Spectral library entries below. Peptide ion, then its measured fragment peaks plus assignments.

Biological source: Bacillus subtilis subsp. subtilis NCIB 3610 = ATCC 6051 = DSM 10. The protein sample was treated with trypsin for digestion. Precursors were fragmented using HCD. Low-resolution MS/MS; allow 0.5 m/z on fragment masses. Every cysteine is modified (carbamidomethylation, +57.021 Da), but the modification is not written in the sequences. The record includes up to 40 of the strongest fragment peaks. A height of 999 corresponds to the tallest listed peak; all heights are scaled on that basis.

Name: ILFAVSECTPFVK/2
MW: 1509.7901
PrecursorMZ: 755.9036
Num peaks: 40
201.1 133
219.2 309
227.2 523 b2
233.1 878
246.1 118 y2
248.1 257
261.1 999
300.1 117
314.1 87
318.1 95
329.2 92
332.1 270
344.1 90
346.2 86 a3
374.2 559 b3
417.2 116 a4
431.2 93
445.2 299 b4
456.1 87
474.2 880
490.2 402 y4
491.2 91 y4 isotope
574.2 159
603.2 108
621.2 394
647.2 387
673.2 123
720.3 188
751.3 134 y6
849.3 301
880.7 184
920.4 813 b8
967.4 592 y8
968.5 107 y8 isotope
1033.5 557
1066.4 199 y9
1067.5 89 y9 isotope
1137.5 229 y10
1138.6 88 y10 isotope
1196.6 194
Conf.: 99%

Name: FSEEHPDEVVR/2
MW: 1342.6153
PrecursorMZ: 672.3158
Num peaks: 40
207.1 71 a2
212.2 66
217.2 91 b2-H2O
221.1 39
235.1 80 b2
240.2 35
249.2 58
257.2 33 y2-NH3
267.1 73
326.2 34
342.1 46
346.1 113 b3-H2O
357.9 35 y6++
373.3 63 y3
378.2 37
396.2 36
417.4 66
426.4 190 y7++
441.2 49
481.8 34
483.2 46
493.1 43 b4
502.2 202 y4
546.5 61
555.4 58 y9++
584.2 38
598.9 139 y10++
602.1 180
603.2 46
617.3 60 y5
630.2 147 b5
654.3 37
663.4 90 precursor-H2O++
714.4 999 y6
715.4 200 y6 isotope
851.4 184 y7
852.5 57 y7 isotope
980.7 93
1088.4 34
1109.5 44 y9
Conf.: 99%

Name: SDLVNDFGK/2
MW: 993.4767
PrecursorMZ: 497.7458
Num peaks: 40
201.2 132
203.1 337 b2
204.2 267
213.2 83
229.1 73
230.1 153
252.1 66
255.2 66
269.1 232
270.2 148
272.2 72
302.2 58
314.2 170
316.2 348 b3
329.2 170
351.3 542 y3
352.3 65 y3 isotope
368.2 80
369.2 176
377.1 116
385.1 106
396.9 66 y7++
419.5 127
432.4 95
434.1 64
442.3 57
448.1 84
466.2 196 y4
482.3 392
563.2 136 y5-NH3
576.3 56
580.2 999 y5
581.1 196 y5 isotope
627.3 209 b6-NH3
679.3 925 y6
680.3 205 y6 isotope
726.4 224
792.3 501 y7
793.4 115 y7 isotope
907.4 71 y8
Conf.: 99%

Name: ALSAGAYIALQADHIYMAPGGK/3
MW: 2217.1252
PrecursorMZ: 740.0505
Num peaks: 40
201.0 156
216.2 66
229.2 118
242.2 64
254.2 117 b3-H2O
261.1 113 y3
271.2 311
272.2 94
274.0 70
287.2 76
288.2 98
300.1 79
340.2 117 y4-H2O
357.0 67
358.2 377 y4
384.1 65
401.3 999
425.3 399
429.2 145 y5
430.1 68
453.1 355 b6-H2O
516.3 77
566.2 105 b12++
616.1 62
680.4 71
698.3 74
701.4 110
722.3 183
723.3 81 y7
731.8 62
734.6 87
736.4 160 y14++
793.4 91 y15++
874.8 76
908.1 64
938.6 67 y18++
964.6 76
1017.9 132 y20++
1021.5 81
1159.6 64 y11
Conf.: 99%